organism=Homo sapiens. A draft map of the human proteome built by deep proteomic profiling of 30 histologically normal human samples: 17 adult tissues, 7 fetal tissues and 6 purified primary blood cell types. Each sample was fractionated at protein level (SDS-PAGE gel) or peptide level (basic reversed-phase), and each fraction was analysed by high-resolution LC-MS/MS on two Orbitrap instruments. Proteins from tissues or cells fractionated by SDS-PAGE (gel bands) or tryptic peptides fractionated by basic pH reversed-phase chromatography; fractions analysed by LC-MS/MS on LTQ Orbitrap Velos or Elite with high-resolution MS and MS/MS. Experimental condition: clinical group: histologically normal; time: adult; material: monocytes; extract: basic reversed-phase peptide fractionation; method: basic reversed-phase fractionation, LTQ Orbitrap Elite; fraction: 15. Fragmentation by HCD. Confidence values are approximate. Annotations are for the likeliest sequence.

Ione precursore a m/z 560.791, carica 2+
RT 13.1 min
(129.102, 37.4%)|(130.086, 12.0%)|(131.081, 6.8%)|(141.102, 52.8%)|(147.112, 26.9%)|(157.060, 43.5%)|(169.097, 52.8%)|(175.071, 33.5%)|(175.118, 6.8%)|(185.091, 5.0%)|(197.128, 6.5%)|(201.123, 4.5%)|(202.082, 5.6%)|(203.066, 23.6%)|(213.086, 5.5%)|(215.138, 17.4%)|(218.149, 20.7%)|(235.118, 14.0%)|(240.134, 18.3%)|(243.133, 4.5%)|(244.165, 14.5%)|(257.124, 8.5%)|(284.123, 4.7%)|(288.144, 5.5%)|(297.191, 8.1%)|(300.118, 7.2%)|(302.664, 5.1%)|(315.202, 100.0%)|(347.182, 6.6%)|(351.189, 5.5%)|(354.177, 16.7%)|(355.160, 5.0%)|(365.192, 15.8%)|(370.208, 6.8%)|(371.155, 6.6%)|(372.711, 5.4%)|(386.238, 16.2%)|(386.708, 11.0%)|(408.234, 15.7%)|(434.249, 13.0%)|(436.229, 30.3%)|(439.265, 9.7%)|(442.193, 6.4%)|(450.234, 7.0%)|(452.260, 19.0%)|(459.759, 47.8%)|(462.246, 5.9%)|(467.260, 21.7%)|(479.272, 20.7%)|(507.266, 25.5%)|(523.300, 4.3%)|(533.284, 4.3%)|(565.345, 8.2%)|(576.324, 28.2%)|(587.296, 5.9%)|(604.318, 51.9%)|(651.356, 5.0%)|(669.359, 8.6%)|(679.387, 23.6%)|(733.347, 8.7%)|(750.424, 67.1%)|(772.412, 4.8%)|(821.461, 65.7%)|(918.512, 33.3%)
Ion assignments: 315.20 -> y3 | 750.42 -> y7 | 821.46 -> y8 | 141.10 -> int(PA-CO) | 169.10 -> int(PA) | 604.32 -> int(PAANLH) | 459.76 -> y9 2+ | 129.10 -> y1-H2O | 175.07 -> a2 | 918.51 -> y9 | 436.23 -> int(ANLH) | 147.11 -> y1 | 203.07 -> b2 | 679.39 -> y6 | 467.26 -> int(PAANL) | 218.15 -> y2 | 452.26 -> y4 | 240.13 -> int(PAA) | 354.18 -> int(PAAN) | 365.19 -> int(NLH) | 235.12 -> int(HP) | 434.25 -> y4-H2O | 130.09 -> y1-NH3 | 257.12 -> int(AAN) | 565.35 -> y5 | 297.19 -> y3-H2O | 300.12 -> b3 | 370.21 -> int(AANL) | 371.16 -> b4 | 442.19 -> b5 | 462.25 -> int(NLHP) | 213.09 -> int(DP) | 185.09 -> int(DP-CO) | 355.16 -> int(DPAA) | 284.12 -> int(DPA) | 201.12 -> y2-NH3
Peptide call: SDPAANLHPAK 99%
Modified residues: none | Calculated mass: 1119.5673 Da | Intensity explained: 74% | Bonds covered: 9 of 10 | Protein: DNA-dependent protein kinase catalytic subunit (PRKDC, P78527) | Protein's organism: Homo sapiens | Observed mass: 1119.567 Da